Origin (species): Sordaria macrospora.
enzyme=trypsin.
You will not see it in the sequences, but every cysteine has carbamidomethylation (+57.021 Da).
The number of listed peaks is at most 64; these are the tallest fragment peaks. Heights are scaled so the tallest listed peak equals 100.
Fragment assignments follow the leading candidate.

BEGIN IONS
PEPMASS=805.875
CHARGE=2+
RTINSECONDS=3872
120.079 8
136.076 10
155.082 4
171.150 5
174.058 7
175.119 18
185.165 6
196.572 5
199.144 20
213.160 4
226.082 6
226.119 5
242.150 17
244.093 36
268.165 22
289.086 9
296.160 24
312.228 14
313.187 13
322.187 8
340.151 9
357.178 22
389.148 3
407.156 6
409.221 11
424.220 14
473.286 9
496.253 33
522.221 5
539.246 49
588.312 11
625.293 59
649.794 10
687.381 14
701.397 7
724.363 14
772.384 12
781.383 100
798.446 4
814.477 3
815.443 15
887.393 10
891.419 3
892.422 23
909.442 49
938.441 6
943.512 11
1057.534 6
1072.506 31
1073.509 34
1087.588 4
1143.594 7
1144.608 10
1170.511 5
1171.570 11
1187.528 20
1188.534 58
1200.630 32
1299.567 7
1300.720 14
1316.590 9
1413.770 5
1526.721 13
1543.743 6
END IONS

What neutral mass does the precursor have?
From (m/z − 1.00728) × 2 we get 1609.735 Da.

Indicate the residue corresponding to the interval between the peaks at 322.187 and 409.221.
Subtraction gives 87.034, which matches the residue mass of serine (S) (87.032).

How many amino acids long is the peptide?
14 residues.

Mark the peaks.
120.079 imm(F), 136.076 imm(Y), 155.082 a2+, 175.119 y1+, 242.150 internal-IQ, 244.093 internal-QD, 268.165 a3+, 296.160 b3+, 313.187 internal-AIQ, 322.187 y2+, 357.178 internal-IQD, 407.156 internal-QDY, 409.221 y3+, 424.220 b4+, 496.253 y4+, 522.221 b5-NH3+, 539.246 b5+, 625.293 y5+, 724.363 y6+, 781.383 y7+, 887.393 b8+, 892.422 y8-NH3+, 909.442 y8+, 1072.506 y9+, 1073.509 y9+ 13C, 1170.511 y10-NH3+, 1187.528 y10+

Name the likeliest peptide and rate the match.
1. [-17.0265]-QAIQDYQGVESSFR, very high, 99%
Further peaks fit a co-eluting peptide: VVIVGGGSGALGAVEGLR [z=2] - 199.144 b2+, 312.228 b3+, 701.397 y7+, 814.477 y8+, 1200.630 y14+